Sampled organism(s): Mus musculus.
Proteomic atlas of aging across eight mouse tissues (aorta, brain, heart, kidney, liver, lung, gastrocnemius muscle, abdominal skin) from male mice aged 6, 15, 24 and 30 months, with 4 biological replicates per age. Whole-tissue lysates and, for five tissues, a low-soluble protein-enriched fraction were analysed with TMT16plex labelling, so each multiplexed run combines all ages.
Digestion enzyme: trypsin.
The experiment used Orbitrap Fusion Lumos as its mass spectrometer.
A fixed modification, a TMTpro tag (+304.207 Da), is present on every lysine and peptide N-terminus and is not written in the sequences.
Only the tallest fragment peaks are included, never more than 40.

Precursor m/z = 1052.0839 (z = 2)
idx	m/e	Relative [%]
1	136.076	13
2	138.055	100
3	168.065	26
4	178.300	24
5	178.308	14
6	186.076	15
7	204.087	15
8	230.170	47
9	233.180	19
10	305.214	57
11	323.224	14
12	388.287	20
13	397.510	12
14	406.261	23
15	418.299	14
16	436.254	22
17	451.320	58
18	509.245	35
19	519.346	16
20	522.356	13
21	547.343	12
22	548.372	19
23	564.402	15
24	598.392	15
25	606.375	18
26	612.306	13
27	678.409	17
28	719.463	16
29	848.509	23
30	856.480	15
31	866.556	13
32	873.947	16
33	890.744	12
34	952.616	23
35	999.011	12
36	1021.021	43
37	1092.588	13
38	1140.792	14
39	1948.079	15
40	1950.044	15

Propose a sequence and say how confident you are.
TLSLEENGVGSNFK
Probability correct: 99%
Other possibilities: none

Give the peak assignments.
{"305.214": "cleaved tag", "406.261": "b1", "451.320": "y1", "519.346": "b2", "598.392": "y2", "606.375": "b3", "719.463": "b4", "848.509": "b5", "856.480": "y5"}

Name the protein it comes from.
Dedicator of cytokinesis protein 8 (Dock8, Q8C147), residues 450 to 463 (shared; other genes: 1).